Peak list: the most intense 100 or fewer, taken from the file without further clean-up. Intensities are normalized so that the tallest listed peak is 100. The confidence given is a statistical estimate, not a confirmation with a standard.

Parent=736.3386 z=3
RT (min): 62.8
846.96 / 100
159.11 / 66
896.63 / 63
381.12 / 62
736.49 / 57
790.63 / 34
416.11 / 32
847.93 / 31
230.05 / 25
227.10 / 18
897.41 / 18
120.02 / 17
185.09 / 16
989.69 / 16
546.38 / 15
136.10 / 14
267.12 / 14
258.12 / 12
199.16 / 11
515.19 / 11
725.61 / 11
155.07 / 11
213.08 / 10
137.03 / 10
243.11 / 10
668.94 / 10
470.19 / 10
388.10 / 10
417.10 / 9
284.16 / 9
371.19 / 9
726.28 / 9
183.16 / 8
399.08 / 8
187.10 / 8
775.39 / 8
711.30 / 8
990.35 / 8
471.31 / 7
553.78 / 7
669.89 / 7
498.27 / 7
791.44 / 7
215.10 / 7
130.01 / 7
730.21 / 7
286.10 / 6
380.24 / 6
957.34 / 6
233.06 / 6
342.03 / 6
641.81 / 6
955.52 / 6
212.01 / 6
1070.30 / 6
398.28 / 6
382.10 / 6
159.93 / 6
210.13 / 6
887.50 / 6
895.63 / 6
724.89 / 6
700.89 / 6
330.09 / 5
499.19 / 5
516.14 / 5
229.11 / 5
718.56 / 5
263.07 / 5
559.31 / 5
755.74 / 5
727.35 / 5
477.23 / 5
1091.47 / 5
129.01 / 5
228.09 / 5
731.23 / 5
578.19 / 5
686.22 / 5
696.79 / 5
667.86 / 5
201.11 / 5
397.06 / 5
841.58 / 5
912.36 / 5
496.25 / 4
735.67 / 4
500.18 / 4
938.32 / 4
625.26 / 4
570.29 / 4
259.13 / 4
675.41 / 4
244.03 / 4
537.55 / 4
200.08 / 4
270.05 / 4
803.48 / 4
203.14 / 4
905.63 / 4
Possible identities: {"DNWVIEIMDQR[Label:13C(6)15N(4)]GDEDPEK[Label:13C(6)15N(2)]": "99%"}
Formula: C80[13C]12H141N19[15N]6O35S; Mass error: -1.2 ppm; Backbone bonds with an ion: 11 of 17; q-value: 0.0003; Protein's organism: Saccharomyces cerevisiae; Precursor neutral mass: 2205.994 Da
Fragment assignments: y1 = 155.07 | y2 = 284.16 | y3 = 381.12 | y4 = 496.25 | y5 = 625.26 | y9 = 1091.47 | y9 2+ = 546.38 | y12 2+ = 726.28 | y13 2+ = 790.63 | y14 2+ = 846.96 | y15 2+ = 896.63 | y16 2+ = 989.69 | b2 = 230.05 | b3 = 416.11 | b4 = 515.19 | b4 2+ = 258.12 | y2-NH3 = 267.12 | b2-H2O = 212.01 | b2-NH3 = 213.08 | a3 = 388.10 | b3-NH3 or y7 2+ = 399.08 | imm W = 159.11 | y3 M+1 = 382.10 | b3 M+1 = 417.10 | b4 M+1 = 516.14

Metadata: Organism of origin: Saccharomyces cerevisiae. Conditions of this sample: material: chromatin fraction. Cleavage enzyme: trypsin. The peptide ions were fragmented by HCD; the mass spectrometer was Orbitrap Fusion. Fragment m/z values are accurate only to about 0.5.